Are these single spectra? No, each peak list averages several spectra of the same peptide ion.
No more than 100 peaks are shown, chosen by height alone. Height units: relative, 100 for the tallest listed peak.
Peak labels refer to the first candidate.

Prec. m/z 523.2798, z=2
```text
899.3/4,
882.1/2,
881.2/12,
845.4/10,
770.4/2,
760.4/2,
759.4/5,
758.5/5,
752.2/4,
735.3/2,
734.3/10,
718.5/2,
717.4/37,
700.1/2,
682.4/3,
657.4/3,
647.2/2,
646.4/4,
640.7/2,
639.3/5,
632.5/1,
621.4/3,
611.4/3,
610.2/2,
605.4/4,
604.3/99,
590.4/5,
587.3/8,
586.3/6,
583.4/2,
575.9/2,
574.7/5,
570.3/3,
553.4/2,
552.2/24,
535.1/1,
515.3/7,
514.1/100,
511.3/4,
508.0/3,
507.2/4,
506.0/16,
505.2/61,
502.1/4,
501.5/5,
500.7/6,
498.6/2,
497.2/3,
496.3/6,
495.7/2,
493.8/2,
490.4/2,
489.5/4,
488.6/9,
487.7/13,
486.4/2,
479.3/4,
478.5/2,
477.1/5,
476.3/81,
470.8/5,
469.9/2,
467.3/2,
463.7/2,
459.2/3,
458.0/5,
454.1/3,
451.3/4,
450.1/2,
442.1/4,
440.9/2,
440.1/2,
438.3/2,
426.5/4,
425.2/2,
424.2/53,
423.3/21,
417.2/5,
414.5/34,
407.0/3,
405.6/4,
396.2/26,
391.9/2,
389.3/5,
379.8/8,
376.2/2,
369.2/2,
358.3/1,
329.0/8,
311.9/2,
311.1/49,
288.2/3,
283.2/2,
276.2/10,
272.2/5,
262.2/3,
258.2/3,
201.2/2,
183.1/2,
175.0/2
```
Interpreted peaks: y2 +EK (276.2), y3 +L (389.3), y4 +S (476.3), y5 +Q (604.3), y6 +I (717.4), y7 +Q (845.4), y7^2 (423.3), b2 +EA (201.2), b4 +QI (442.1), b5 +Q (570.3), b6 +S (657.4), b7 +L (770.4), y5-18 (586.3), y5-17 (587.3), b2-18 (183.1), b3-18 (311.1), b4-18 (424.2), b5-18 (552.2), b6-18 (639.3), precursor-18^2 (514.1), y4 iso1 (477.1), y5 iso1 (605.4), y6 iso1 (718.5)
Likeliest peptide: EAQIQSLEK
Confidence: 99%
Mods: none
Calculated mass: 1044.5451 Da
Intensity explained: 57%
From protein: Protein sly1 (sly1, O74534)
Residues: 14-22
Stretches of unproven order: E1-A2, E8-K9

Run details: Biological source: Schizosaccharomyces pombe. Fragmentation used: CID. Fragments were measured at unit resolution, so match them within 0.5 m/z.